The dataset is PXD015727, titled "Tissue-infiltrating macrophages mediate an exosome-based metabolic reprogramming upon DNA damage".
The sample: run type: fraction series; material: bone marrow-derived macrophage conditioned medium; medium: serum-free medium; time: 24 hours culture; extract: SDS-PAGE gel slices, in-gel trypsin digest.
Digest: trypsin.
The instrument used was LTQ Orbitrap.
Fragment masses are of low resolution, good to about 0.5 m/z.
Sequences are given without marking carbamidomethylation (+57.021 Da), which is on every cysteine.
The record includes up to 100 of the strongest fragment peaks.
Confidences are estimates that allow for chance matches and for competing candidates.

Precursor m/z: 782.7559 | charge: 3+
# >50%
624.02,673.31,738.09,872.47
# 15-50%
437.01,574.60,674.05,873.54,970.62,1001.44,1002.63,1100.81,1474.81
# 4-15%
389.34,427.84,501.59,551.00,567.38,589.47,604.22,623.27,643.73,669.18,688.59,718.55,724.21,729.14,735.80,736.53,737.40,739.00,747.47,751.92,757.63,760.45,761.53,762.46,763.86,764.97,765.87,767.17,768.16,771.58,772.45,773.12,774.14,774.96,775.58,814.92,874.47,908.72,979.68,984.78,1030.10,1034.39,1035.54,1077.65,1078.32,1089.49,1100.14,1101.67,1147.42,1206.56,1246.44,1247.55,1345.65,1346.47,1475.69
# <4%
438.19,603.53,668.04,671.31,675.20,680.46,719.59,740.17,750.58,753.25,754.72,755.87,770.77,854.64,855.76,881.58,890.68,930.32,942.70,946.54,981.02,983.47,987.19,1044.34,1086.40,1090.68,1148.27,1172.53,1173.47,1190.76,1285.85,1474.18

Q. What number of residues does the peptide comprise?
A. It contains 23 residues.

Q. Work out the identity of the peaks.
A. 389.34: y3, 437.01: y8^2+, 567.38: b6, 574.60: b12^2+, 589.47: y5, 624.02: b13^2+, 673.31: b14^2+, 718.55: y6, 719.59: y6 isotope, 738.09: b15^2+, 775.58: y7, 872.47: y8, 873.54: y8 isotope, 890.68: y17^2+, 970.62: b20-H2O^2+, 1001.44: y9, 1002.63: y9 isotope, 1034.39: b11, 1077.65: b22-H2O^2+, 1100.81: y10 or y21-H2O^2+, 1246.44: b13, 1247.55: b13 isotope, 1345.65: b14, 1346.47: b14 isotope, 1474.81: b15, 1475.69: b15 isotope

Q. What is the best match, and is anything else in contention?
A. GAPVIEPSGPELVVEPGETVTLR 99%

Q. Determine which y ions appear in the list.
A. y3, y5, y6, y7, y8, y9 and y17.

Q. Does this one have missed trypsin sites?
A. None were missed.

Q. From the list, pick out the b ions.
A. b6, b11, b12, b13, b14 and b15.